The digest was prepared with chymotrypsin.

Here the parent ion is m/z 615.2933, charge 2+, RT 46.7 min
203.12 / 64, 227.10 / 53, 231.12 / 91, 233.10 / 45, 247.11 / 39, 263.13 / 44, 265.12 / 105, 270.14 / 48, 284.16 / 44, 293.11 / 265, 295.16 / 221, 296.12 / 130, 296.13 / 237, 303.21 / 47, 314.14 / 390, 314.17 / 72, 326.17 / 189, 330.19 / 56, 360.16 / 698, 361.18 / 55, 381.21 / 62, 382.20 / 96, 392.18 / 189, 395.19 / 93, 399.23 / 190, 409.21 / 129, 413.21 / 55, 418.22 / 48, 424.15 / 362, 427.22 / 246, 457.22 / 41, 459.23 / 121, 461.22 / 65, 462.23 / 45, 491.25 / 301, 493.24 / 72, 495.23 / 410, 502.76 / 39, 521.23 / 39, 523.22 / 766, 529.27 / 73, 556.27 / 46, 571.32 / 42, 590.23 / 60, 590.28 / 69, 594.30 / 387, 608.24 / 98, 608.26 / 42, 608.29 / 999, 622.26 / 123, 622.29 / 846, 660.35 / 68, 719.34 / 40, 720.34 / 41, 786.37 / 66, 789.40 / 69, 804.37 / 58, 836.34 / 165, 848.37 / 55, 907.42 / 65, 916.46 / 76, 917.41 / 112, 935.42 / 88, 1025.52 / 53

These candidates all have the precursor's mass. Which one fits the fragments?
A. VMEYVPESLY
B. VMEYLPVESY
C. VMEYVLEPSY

Choose A, VMEYVPESLY. Counting the matched b and y ions gives 10 for A, 3 for B and 5 for C.

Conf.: 0.99
Fragment assignments:
- y2, 295.16
- y3, 382.20
- y5, 608.29
- b2, 231.12
- b3, 360.16
- b4, 523.22
- b5, 622.29
- b6, 719.34
- b7, 848.37
- b8, 935.42
- y5-H2O, 590.28
- b8-H2O, 917.41
- a2, 203.12
- a4, 495.23
- a5, 594.30
- a8, 907.42
- internal-PE, 227.10
- internal-EY-CO, 265.12
- internal-EY, 293.11
- internal-PES-H2O, 296.12
- internal-PES, 314.14
- internal-VPE, 326.17
- internal-EYV, 392.18
- internal-MEY, 424.15
- internal-PESL, 427.22